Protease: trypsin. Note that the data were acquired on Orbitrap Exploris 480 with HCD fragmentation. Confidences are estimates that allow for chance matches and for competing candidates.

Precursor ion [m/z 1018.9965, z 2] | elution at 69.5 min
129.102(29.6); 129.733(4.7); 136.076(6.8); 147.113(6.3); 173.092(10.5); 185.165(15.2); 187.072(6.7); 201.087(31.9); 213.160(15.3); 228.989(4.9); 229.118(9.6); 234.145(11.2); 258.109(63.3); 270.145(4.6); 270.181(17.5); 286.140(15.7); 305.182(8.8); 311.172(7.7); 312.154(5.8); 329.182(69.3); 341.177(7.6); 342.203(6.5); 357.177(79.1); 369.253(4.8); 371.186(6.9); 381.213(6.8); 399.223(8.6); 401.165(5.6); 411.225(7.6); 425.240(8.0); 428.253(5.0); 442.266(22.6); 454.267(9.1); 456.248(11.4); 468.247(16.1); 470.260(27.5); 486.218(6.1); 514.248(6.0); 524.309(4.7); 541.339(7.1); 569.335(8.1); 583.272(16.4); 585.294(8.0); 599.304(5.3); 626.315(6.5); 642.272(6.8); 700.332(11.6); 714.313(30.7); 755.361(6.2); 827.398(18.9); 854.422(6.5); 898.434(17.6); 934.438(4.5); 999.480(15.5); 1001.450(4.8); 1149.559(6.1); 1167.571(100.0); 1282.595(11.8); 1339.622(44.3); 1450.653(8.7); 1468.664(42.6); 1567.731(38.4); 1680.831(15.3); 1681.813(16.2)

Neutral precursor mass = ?
Subtract 1.00728 from the m/z and multiply the result by 2: 2035.978 Da.

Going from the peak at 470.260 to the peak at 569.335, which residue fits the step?
With a residue mass of 99.068, valine (V) matches the gap of 99.075.

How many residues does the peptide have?
It contains 20 residues.

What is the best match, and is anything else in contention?
#1 AEGVIVEGDPATAIMDYASK - 0.99

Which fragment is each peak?
y11 = 1167.57, b4 = 357.18, a4 = 329.18, b3 = 258.11, y13 = 1339.62, y14 = 1468.66, y15 = 1567.73, b2 = 201.09, y6 = 714.31, y1-18 = 129.10, b5 = 470.26, a5 = 442.27, y7 = 827.40, y8 = 898.43, int. GVI = 270.18, y5 = 583.27, y4 = 468.25, int. EGV = 286.14, y9 = 999.48, int. VI = 213.16, int. VI-28 = 185.17, y12 = 1282.60, y2 = 234.15, a2 = 173.09, int. VE = 229.12, int. PATAI = 454.27, y3 = 305.18, y14-18 = 1450.65, int. EGVI = 399.22, b6 = 569.34, immonium Y = 136.08, int. EG = 187.07, int. IVE = 342.20, y1 = 147.11, y11-18 = 1149.56, int. VEGD = 401.17, int. PAT = 270.15